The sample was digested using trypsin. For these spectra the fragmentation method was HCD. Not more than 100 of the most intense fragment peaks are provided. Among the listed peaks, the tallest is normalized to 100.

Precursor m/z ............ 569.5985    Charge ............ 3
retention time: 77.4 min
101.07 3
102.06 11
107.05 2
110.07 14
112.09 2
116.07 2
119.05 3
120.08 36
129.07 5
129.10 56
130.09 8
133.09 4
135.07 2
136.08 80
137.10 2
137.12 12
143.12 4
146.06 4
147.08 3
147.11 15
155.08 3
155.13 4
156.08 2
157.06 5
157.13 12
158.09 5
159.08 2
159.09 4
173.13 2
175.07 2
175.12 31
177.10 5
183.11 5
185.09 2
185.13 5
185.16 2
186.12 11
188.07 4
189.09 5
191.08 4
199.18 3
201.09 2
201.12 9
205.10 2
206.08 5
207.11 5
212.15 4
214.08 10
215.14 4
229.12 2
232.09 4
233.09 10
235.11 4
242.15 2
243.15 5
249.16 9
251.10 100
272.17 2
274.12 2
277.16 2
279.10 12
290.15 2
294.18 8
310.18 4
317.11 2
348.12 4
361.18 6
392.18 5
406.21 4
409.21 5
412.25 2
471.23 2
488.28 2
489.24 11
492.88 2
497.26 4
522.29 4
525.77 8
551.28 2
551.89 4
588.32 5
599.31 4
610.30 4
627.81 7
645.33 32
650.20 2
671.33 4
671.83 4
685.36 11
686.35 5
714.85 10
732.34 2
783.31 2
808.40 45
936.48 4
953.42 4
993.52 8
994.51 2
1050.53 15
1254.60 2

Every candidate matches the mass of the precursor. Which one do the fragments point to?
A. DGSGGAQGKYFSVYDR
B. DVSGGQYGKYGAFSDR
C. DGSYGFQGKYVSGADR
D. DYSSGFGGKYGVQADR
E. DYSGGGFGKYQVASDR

The answer is D.

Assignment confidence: almost certain
Peak assignments: 175.12 y1, 290.15 y2, 361.18 y3, 489.24 y4, 588.32 y5, 645.33 y6, 808.40 y7, 993.52 y9, 497.26 y9(2+), 1050.53 y10, 525.77 y10(2+), 599.31 y11(2+), 627.81 y12(2+), 671.33 y13(2+), 714.85 y14(2+), 279.10 b2, 158.09 y1-NH3, 471.23 y4-H2O, 348.12 b3-H2O, 251.10 a2, 147.08 internal SS-CO, 157.06 internal SS-H2O, 175.07 internal SS, 177.10 internal GF-CO, 186.12 internal GK, 205.10 internal GF, 214.08 internal SSG-H2O, 232.09 internal SSG, 243.15 internal GGK, 406.21 internal GGKY, 101.07 imm Q, 112.09 imm R-NH3, 120.08 imm F, 136.08 imm Y, 671.83 y13(2+) isotope